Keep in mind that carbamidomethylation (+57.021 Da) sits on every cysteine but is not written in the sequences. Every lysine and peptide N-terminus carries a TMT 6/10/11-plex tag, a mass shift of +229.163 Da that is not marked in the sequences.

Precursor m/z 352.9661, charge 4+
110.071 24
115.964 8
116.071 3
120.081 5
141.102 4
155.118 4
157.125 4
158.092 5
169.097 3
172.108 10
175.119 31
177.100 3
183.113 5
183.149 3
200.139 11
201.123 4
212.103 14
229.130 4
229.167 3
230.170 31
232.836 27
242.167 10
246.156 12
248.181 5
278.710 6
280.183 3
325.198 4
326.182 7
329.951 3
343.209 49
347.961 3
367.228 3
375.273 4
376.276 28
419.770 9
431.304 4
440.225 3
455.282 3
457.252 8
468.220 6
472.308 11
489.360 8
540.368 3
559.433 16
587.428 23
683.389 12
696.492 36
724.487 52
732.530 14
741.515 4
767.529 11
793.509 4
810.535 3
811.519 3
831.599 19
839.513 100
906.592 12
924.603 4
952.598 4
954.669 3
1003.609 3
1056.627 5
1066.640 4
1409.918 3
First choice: KHN(deam)LNPAR (90%)
Modified residues: deamidation on N3; Elemental formula: C56[13C]8H107N17[15N]2O16; Calculated monoisotopic mass: 1407.8352 Da; Error: +0.0 ppm; Bonds covered: 7 of 7; Residues the ladder does not order: none
Ions assigned: {"839.513": "b3", "724.487": "b2", "343.209": "y3", "696.492": "a2", "175.119": "y1", "230.170": "tag ion", "110.071": "immonium H", "587.428": "b1", "559.433": "a1", "212.103": "int. NP", "246.156": "y2", "172.108": "y3^2", "242.167": "b2^3", "457.252": "y4", "326.182": "y3-17", "158.092": "y1-17", "924.603": "a4", "141.102": "int. PA-28", "325.198": "y3-18", "229.130": "y4^2", "952.598": "b4", "1066.640": "b5", "169.097": "int. PA", "811.519": "a3", "440.225": "y4-17"}

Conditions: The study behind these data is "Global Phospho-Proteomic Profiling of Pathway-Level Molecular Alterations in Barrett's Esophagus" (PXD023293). The biological material was derived from Homo sapiens. Proteins were digested with trypsin. The measurements were made on Q Exactive HF-X. Fragments with a clear isotope pattern were recalculated as singly charged ions.